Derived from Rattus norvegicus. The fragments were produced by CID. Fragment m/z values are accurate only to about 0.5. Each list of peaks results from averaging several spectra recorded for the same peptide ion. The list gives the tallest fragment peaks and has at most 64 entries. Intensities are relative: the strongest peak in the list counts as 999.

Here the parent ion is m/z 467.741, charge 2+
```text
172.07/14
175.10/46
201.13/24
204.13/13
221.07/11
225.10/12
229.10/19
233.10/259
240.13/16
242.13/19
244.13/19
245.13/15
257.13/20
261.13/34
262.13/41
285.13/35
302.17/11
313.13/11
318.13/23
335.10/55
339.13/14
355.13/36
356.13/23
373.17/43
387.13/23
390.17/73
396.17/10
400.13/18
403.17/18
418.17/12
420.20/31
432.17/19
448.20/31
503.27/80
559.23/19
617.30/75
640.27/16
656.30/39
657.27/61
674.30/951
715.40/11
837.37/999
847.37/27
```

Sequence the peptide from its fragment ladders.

The neutral mass is 933.467 Da for the 2+ precursor at m/z 467.741.

y-ion ladder, read starting at the C-terminus, from H2O plus a proton (19.018):
y1 175.10: +156.08 = R
y2 262.13: +87.03 = S
y3 390.17: +128.04 = K/Q
y4 503.27: +113.10 = L/I
y5 617.30: +114.03 = N
y6 674.30: +57.00 = G
y7 837.37: +163.07 = Y
Subtracting the last y ion from MH+: 97.10 = P

The b ions, taken from the N-terminus, build up from a proton (1.007):
b2 261.13: +260.12 = maybe E + M, or F + L/I, or L/I + M(+15.99), or P + Y; order not shown
b3 318.13: +57.00 = G
b4 432.17: +114.04 = N

PYGNIQSR is the matched peptide, and its calculated mass is 933.467 Da. Telling L from I or K from Q takes more than these masses.

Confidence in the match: 0.99
Fragment matches: [(175.10, "y1"), (233.10, "a2"), (261.13, "b2"), (262.13, "y2"), (318.13, "b3"), (373.17, "y3-NH3"), (390.17, "y3"), (432.17, "b4"), (503.27, "y4"), (617.30, "y5"), (657.27, "y6-NH3"), (674.30, "y6"), (837.37, "y7")]